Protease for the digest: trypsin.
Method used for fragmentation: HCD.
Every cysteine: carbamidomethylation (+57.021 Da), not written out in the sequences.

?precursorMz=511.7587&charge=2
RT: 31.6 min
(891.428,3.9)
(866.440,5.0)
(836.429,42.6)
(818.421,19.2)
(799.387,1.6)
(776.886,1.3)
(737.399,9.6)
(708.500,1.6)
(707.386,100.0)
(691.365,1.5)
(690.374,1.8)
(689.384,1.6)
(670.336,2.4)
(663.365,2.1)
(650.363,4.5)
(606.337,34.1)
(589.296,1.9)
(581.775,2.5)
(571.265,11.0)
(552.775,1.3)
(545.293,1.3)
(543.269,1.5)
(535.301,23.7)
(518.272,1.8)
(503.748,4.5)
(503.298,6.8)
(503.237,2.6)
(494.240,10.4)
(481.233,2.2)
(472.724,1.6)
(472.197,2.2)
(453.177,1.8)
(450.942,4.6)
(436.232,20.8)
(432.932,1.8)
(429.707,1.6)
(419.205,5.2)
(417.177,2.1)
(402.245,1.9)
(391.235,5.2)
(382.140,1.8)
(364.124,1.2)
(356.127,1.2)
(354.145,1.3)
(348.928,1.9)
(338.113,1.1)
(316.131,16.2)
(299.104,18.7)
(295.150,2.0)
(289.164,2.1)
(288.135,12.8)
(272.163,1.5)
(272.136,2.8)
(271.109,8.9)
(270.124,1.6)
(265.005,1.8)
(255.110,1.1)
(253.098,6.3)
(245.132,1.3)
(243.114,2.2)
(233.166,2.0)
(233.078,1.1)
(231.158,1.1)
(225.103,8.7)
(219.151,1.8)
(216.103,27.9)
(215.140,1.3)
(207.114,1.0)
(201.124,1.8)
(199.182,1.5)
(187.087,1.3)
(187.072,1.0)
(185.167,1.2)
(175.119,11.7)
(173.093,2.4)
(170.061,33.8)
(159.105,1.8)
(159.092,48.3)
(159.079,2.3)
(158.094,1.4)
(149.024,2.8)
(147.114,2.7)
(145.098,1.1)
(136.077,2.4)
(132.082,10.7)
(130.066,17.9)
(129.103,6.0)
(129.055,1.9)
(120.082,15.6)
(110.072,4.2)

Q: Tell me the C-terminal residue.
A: That is arginine (R).

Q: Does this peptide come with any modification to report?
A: The answer is yes: deamidation on Q2.

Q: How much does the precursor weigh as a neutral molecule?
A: Take the m/z, subtract 1.00728, multiply what remains by 2, and you get 1021.503 Da.

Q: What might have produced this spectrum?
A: WQ[Deamidated]TAVFNR (confidence 0.99)

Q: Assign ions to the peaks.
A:
- imm(F), 120.082
- TA-CO internal, 145.098
- y1-NH3+, 158.094
- imm(W), 159.092
- TA internal, 173.093
- y1+, 175.119
- y2-NH3+, 272.136
- TAV internal, 272.163
- a2+, 288.135
- y2+, 289.164
- b2-NH3+, 299.104
- b2+, 316.131
- b3+, 417.177
- y3-NH3+, 419.205
- y3+, 436.232
- y4-NH3+, 518.272
- y4+, 535.301
- y5+, 606.337
- y6+, 707.386
- y7-H2O+, 818.421
- y7+, 836.429